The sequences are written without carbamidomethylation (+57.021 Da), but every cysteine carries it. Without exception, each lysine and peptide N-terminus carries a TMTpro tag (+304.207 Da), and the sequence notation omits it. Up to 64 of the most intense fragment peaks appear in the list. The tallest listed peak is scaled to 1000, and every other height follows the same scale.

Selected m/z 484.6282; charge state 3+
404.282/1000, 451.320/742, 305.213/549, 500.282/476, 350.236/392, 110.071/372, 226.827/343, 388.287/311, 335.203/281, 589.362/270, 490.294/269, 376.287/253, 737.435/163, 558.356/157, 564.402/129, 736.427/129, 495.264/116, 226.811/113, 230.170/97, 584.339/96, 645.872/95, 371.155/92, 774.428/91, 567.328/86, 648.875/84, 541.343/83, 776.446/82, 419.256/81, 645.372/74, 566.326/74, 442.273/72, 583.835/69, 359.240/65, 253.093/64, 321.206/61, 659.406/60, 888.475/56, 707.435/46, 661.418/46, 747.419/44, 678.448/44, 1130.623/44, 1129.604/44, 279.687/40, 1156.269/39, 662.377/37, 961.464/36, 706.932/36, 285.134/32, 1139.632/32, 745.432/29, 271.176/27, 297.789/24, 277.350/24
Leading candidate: VPGTDNLK
Conf.: 0.99
Formula: C52[13C]14H112N12[15N]4O19 | Calculated mass: 1450.8641 Da | Precursor mass error: -0.9 ppm | Share of listed intensity explained: 40% | Source protein: Serine protease/subtilase (Bd1283, Q6MNH2) | Taxon: Bdellovibrio bacteriovorus | Observed mass: 1450.863 Da | Residues the ladder does not order: P2-G3
Ions assigned:
404.282,b1
451.320,y1
305.213,cleaved tag
376.287,a1
558.356,b3
564.402,y2
371.155,internal-PGTD
774.428,b5
776.446,y4-NH3
659.406,b4
888.475,b6
661.418,y3-NH3
678.448,y3

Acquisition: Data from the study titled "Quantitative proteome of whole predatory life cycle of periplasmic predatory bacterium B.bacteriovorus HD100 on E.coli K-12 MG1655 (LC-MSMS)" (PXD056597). Sample: Bdellovibrio bacteriovorus HD100. For digestion, trypsin was used. MS instrument: Orbitrap Fusion Lumos.